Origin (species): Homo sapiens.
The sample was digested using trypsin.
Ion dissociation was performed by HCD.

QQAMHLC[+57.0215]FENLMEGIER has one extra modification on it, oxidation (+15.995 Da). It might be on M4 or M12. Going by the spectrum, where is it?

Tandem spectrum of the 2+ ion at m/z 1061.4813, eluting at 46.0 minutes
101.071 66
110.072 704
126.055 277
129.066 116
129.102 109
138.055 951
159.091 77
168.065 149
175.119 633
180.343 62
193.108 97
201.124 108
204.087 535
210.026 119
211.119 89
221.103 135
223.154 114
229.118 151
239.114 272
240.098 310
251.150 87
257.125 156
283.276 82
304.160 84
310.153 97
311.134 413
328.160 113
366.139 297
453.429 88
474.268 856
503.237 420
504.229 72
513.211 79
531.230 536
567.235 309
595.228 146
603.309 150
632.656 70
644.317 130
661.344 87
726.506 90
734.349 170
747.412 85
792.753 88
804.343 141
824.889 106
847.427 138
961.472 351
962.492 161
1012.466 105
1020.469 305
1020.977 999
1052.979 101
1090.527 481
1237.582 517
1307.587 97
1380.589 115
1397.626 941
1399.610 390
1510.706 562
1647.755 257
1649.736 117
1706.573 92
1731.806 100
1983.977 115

Looking at y10+ at 1237.582, y11+ at 1397.626 and y12+ at 1510.706, the match is with M4, not with M12. Site: M4. Peptide: QQAM[+15.9949]HLC[+57.0215]FENLMEGIER.

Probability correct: 99%
Fragment matches: 101.071 -> a1+ | 110.072 -> H immonium | 175.119 -> y1+ | 223.154 -> internal-HL-CO | 239.114 -> b2-H2O+ | 240.098 -> b2-NH3+ | 251.150 -> internal-HL | 257.125 -> b2+ | 304.160 -> y2+ | 310.153 -> b3-H2O+ | 311.134 -> b3-NH3+ | 328.160 -> b3+ | 474.268 -> y4+ | 595.228 -> b5-NH3+ | 603.309 -> y5+ | 661.344 -> b6-CH4SO+ | 734.349 -> y6+ | 847.427 -> y7+ | 961.472 -> y8+ | 1052.979 -> precursor-NH3++ | 1090.527 -> y9+ | 1237.582 -> y10+ | 1380.589 -> y11-NH3+ | 1397.626 -> y11+ | 1510.706 -> y12+ | 1647.755 -> y13+